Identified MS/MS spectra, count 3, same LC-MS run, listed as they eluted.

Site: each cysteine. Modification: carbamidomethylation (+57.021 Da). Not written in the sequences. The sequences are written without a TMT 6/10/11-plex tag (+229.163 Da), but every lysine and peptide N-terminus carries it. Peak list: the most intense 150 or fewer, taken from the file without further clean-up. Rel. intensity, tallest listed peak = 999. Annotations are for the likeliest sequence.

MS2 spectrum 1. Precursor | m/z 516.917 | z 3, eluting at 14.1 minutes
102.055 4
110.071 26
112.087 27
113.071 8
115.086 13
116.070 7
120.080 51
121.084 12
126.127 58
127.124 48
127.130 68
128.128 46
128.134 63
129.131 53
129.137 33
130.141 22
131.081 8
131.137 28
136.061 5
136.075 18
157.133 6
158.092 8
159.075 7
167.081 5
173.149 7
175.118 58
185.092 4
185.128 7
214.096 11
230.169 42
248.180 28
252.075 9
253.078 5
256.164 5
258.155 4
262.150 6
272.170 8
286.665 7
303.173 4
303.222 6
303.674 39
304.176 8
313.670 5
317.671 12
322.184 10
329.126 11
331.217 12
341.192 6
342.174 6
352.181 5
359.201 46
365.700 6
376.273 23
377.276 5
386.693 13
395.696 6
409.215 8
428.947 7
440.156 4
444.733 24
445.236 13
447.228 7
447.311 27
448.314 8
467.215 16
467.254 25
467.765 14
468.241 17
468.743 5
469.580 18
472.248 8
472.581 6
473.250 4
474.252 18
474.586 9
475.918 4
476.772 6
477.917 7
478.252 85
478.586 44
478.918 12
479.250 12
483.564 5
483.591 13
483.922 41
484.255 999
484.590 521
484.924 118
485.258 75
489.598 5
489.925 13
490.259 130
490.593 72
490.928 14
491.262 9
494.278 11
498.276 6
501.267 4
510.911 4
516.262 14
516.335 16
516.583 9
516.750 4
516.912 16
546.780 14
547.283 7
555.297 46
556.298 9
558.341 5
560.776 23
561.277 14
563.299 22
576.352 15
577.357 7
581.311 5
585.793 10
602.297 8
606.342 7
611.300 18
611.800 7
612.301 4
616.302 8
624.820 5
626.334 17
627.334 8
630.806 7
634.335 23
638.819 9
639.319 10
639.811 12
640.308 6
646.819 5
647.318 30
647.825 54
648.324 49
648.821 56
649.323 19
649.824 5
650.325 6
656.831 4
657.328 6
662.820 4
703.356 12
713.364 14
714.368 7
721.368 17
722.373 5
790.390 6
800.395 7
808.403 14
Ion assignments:
y1 +R: 175.118
y2 +S: 262.150
y3 +P: 359.201
y4++ +R: 258.155
y5++ +G: 286.665
y6++ +A: 322.184
y7++ +S: 365.700
y8++ +S: 409.215
y9++ +A: 444.733
b1 +T: 331.217
b2 +Y: 494.278
y1-NH3: 158.092
y3-H2O: 341.192
y3-NH3: 342.174
y4-NH3: 498.276
y5-NH3: 555.297
y6-NH3: 626.334
y6-NH3++: 313.670
y7-NH3: 713.364
y8-NH3: 800.395
y11-H3PO4++: 560.776
b3-H3PO4: 563.299
b4-H3PO4: 634.335
b5-H3PO4: 721.368
b6-H3PO4: 808.403
b9-H3PO4++: 546.780
b11-H3PO4++: 638.819
a1: 303.222
parent-H3PO4+++: 484.255
parent-H2O+++: 510.911
parent+++: 516.912
internal AS-CO: 131.081
internal AS: 159.075
internal PS-H2O: 167.081
internal PS: 185.092
immonium R-NH3: 112.087
immonium Y: 136.075
whole tag: 230.169
reporter ion: 126.127
reporter ion: 127.124
reporter ion: 127.130
reporter ion: 128.128
reporter ion: 128.134
reporter ion: 129.131
reporter ion: 129.137
reporter ion: 130.141
reporter ion: 131.137
y9++ iso1: 445.236
parent-H3PO4+++ iso1: 484.590
parent-H3PO4+++ iso2: 484.924
parent-H3PO4+++ iso3: 485.258
b9-H3PO4++ iso1: 547.283
y5-NH3 iso1: 556.298
y11-H3PO4++ iso1: 561.277
y6-NH3 iso1: 627.334
b11-H3PO4++ iso1: 639.319
y7-NH3 iso1: 714.368
b5-H3PO4 iso1: 722.373
Assignment: TYS[Phospho]ASSAGRPSR - 98%
Modifications: phosphorylation on S3
Elemental formula: C58[13C]4H103N19[15N]O24P
Intensity explained: 66%
Bond coverage: 11 of 11
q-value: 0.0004
Observed mass: 1547.729 Da

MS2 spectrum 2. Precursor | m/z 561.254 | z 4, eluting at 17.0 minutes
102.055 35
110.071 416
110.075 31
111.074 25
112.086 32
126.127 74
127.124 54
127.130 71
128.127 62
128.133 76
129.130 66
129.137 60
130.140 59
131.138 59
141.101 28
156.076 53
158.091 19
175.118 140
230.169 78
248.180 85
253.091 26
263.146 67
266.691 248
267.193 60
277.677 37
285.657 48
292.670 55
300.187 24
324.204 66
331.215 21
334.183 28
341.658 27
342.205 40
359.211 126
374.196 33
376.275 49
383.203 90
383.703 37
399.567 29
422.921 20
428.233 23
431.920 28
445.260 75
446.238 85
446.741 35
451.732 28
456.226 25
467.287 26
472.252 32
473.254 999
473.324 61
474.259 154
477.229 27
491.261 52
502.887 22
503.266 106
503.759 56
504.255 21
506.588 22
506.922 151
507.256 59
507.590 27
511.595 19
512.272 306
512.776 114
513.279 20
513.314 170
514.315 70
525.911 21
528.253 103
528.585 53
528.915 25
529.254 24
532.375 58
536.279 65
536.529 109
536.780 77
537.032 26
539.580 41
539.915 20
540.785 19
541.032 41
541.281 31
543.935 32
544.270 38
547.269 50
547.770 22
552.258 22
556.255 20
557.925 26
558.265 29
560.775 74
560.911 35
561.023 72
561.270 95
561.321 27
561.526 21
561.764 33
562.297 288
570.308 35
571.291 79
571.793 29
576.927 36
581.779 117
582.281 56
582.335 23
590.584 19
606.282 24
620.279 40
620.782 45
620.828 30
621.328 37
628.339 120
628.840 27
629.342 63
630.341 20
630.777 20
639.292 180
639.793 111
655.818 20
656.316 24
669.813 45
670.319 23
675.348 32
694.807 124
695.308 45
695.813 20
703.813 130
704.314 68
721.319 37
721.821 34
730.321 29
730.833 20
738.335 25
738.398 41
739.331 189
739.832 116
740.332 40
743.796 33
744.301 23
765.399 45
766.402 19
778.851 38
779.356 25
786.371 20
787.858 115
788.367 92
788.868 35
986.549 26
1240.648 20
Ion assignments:
y1 +R: 175.118
y2 +K: 532.375
y2++: 266.691
y3++ +D: 324.204
y5++ +ED: 446.238
y7++ +SD: 547.269
y13+++: 590.584
b1 +E: 359.211
b2 +N: 473.254
b3 +P: 570.308
b5 +PA: 738.398
y1-NH3: 158.091
y8-H3PO4++: 581.779
y9-H3PO4++: 639.292
y10-H3PO4++: 703.813
y10-H2O++: 743.796
y11-H3PO4++: 739.331
y12-H3PO4++: 787.858
b2-NH3: 456.226
a1: 331.215
a2: 445.260
immonium E: 102.055
immonium R-NH3: 112.086
whole tag: 230.169
reporter ion: 126.127
reporter ion: 127.124
reporter ion: 127.130
reporter ion: 128.127
reporter ion: 128.133
reporter ion: 129.130
reporter ion: 129.137
reporter ion: 130.140
reporter ion: 131.138
y2++ iso1: 267.193
y5++ iso1: 446.741
b2 iso1: 474.259
y7++ iso1: 547.770
y8-H3PO4++ iso1: 582.281
y9-H3PO4++ iso1: 639.793
y10-H3PO4++ iso1: 704.314
y11-H3PO4++ iso1: 739.832
y11-H3PO4++ iso2: 740.332
y10-H2O++ iso1: 744.301
Assignment: ENPPAEDS[Phospho]SDEDDKR - 95% / ENPPAEDSS[Phospho]DEDDKR - 5%
Modifications: phosphorylation on S8
Elemental formula: C82[13C]8H143N22[15N]2O40P
Intensity explained: 43%
Bond coverage: 9 of 14
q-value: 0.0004
Observed mass: 2240.987 Da

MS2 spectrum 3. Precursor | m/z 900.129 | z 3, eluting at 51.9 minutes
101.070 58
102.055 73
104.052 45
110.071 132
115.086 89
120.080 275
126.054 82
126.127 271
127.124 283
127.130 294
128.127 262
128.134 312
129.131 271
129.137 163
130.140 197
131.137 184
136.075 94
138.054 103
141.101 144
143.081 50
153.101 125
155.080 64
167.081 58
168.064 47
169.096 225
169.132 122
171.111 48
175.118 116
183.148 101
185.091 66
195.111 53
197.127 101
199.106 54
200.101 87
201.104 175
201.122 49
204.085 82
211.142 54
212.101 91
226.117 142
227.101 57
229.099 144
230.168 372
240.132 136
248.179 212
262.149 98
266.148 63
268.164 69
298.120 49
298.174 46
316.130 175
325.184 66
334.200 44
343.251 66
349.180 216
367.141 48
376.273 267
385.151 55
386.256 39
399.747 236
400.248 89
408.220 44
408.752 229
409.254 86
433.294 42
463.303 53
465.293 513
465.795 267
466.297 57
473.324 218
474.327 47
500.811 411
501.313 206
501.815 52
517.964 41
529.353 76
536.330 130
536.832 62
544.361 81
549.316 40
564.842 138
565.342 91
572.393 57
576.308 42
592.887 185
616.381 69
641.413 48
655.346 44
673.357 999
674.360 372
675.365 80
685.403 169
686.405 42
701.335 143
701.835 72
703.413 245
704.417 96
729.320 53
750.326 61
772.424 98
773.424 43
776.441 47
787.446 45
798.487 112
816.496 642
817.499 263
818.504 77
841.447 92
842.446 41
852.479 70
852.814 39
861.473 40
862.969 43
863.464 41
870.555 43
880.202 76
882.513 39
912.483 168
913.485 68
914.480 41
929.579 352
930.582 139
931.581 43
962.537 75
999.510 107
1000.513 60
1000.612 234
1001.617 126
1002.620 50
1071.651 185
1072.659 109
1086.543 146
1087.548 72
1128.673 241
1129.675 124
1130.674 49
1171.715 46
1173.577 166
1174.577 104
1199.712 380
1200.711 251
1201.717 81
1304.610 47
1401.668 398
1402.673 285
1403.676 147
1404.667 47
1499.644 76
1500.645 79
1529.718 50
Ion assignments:
y1 +R: 175.118
y2 +S: 262.149
y3 +S: 349.180
y5 +NL: 576.308
y6 +P: 673.357
y7 +V: 772.424
y14: 1499.644
y14++: 750.326
b1 +L: 343.251
b3 +SV: 529.353
b4 +S: 616.381
b5 +S: 703.413
b6 +L: 816.496
b7 +L: 929.579
b8 +A: 1000.612
b9 +A: 1071.651
b10 +G: 1128.673
b11 +A: 1199.712
y6-H2O: 655.346
y8-H3PO4: 841.447
y9-H3PO4: 912.483
y10-H3PO4: 999.510
y11-H3PO4: 1086.543
y12-H3PO4: 1173.577
y13-H3PO4: 1304.610
y14-H3PO4: 1401.668
y14-H3PO4++: 701.335
y16-H3PO4: 1529.718
b5-H2O: 685.403
b6-H2O: 798.487
a11: 1171.715
internal AA-CO: 115.086
internal AP-CO: 141.101
internal AA: 143.081
internal AP: 169.096
internal VP-CO: 169.132
internal VP: 197.127
internal AAG: 200.101
internal PM-CO: 201.104
internal SL: 201.122
internal PN: 212.101
internal GAP: 226.117
internal PM: 229.099
internal PMS-H2O: 298.120
internal PMS: 316.130
internal PNL: 325.184
immonium M: 104.052
whole tag: 230.168
reporter ion: 126.127
reporter ion: 127.124
reporter ion: 127.130
reporter ion: 128.127
reporter ion: 128.134
reporter ion: 129.131
reporter ion: 129.137
reporter ion: 130.140
reporter ion: 131.137
y6 iso1: 674.360
y6 iso2: 675.365
b5-H2O iso1: 686.405
y14-H3PO4++ iso1: 701.835
b5 iso1: 704.417
y7 iso1: 773.424
b6 iso1: 817.499
b6 iso2: 818.504
y8-H3PO4 iso1: 842.446
y9-H3PO4 iso1: 913.485
b7 iso1: 930.582
b7 iso2: 931.581
y10-H3PO4 iso1: 1000.513
b8 iso1: 1001.617
b8 iso2: 1002.620
b9 iso1: 1072.659
y11-H3PO4 iso1: 1087.548
b10 iso1: 1129.675
b10 iso2: 1130.674
y12-H3PO4 iso1: 1174.577
b11 iso1: 1200.711
b11 iso2: 1201.717
y14-H3PO4 iso1: 1402.673
y14-H3PO4 iso2: 1403.676
y14 iso1: 1500.645
Assignment: LSVSSLLAAGAPMSSSAS[Phospho]VPNLSSR - 95%
Modifications: phosphorylation on S18
Elemental formula: C108[13C]4H194N30[15N]O41PS
Intensity explained: 66%
Bond coverage: 16 of 24
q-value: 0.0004
Observed mass: 2697.365 Da

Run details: The sample was taken from Danio rerio. Liver lysis in 8 M urea, trypsin digestion, TMT labelling and pooling, high-pH reverse-phase fractionation into 6 fractions, IMAC phosphopeptide enrichment; nanoLC (EASY-nLC 1000) Q Exactive Plus DDA, HCD. The enzyme used for digestion was trypsin. Tandem mass spectra were obtained on Q Exactive Plus by means of HCD fragmentation.